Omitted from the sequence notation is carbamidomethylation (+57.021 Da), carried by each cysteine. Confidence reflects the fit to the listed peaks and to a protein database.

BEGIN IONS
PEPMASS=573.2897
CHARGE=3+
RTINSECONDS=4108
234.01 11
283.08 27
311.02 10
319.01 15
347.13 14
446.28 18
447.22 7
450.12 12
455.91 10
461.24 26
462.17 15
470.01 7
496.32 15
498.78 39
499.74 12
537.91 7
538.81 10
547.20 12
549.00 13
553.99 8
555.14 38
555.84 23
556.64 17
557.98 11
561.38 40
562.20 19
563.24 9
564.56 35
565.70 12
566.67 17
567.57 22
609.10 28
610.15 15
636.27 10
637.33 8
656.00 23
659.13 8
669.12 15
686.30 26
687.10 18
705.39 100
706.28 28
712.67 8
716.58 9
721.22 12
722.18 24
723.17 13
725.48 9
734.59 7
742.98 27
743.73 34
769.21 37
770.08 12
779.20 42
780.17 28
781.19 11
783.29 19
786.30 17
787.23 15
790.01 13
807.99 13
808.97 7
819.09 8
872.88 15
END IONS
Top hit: EM[+15.9949]PYIASMGIYVISK 60%; alternatively EMPYIASM[+15.9949]GIYVISK 40%
Precursor neutral mass: 1716.847 Da
Fragment matches (best match): {"234.01": "y2+", "347.13": "y3+", "446.28": "y4+", "447.22": "y4+ isotope", "470.01": "b8++", "498.78": "b9++", "555.14": "b10++", "609.10": "y5+", "686.30": "b12++", "721.22": "y13++ or b6+", "722.18": "y6+", "723.17": "y6+ isotope", "742.98": "b13++", "779.20": "y7+"}

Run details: The proteins had been digested by trypsin. The peptide ions were fragmented by CID. Fragment m/z values are accurate only to about 0.5.